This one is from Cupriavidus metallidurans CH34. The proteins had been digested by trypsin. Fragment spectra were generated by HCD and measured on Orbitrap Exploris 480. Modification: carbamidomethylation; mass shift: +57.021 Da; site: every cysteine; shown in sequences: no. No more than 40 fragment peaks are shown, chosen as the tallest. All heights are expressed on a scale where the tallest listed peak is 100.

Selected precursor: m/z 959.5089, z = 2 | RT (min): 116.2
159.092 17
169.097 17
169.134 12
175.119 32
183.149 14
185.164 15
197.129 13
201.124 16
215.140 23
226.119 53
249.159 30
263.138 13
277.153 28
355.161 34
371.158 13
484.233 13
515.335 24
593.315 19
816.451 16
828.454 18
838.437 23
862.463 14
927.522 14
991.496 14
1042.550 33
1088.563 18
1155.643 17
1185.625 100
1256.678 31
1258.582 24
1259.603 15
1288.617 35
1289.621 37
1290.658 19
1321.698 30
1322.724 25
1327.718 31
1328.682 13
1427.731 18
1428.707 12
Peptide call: YLLTGGQPPEAFEQVIR
Match confidence: probable
Calculated monoisotopic mass: 1916.9996 Da; Explained intensity: 30%; Cleavages seen: 7 of 16; Source protein: DSBA oxidoreductase (Rmet_5788, Q1LB29); Protein's organism: Cupriavidus metallidurans; Order taken from the database: Y1-L2, L3-T4, G5-Q7, P9-E10, A11-E13, Q14-I16
What each peak is:
175.119 y1
515.335 y4
862.463 y7
1088.563 y9
1185.625 y10
593.315 y10^2
1427.731 y13
277.153 b2
249.159 a2